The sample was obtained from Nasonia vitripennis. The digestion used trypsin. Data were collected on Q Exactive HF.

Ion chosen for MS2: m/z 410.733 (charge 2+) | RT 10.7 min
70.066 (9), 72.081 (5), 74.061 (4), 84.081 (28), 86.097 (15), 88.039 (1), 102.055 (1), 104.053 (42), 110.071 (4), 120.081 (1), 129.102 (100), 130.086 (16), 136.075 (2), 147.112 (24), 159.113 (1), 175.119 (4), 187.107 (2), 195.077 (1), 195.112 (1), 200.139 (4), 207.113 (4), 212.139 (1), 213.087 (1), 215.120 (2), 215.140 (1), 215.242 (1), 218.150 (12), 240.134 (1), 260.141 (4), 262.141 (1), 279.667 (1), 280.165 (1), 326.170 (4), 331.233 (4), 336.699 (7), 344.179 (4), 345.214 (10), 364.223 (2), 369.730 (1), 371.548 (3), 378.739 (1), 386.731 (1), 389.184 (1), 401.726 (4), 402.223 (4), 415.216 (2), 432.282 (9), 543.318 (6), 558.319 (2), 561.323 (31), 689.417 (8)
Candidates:
  MKETLAK [0.99]
Elemental formula: C35H65N9O11S
Backbone bonds with an ion: 6 of 6
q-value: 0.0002
Organism: Nasonia vitripennis
Measured neutral mass: 819.451 Da
What each peak is:
immonium T	74.061
immonium K-NH3	84.081
immonium L/I	86.097
immonium E	102.055
immonium M	104.053
y1-H2O	129.102
y1-NH3	130.086
y1	147.112
y2-H2O	200.139
internal TL	215.140
y2	218.150
b2	260.141
internal ETL-H2O	326.170
y3	331.233
y6-NH3++	336.699
internal ETL	344.179
y6++	345.214
b3	389.184
precursor-H2O++	401.726
precursor-NH3++	402.223
internal ETLA	415.216
y4	432.282
y5-H2O	543.318
y5	561.323
y6	689.417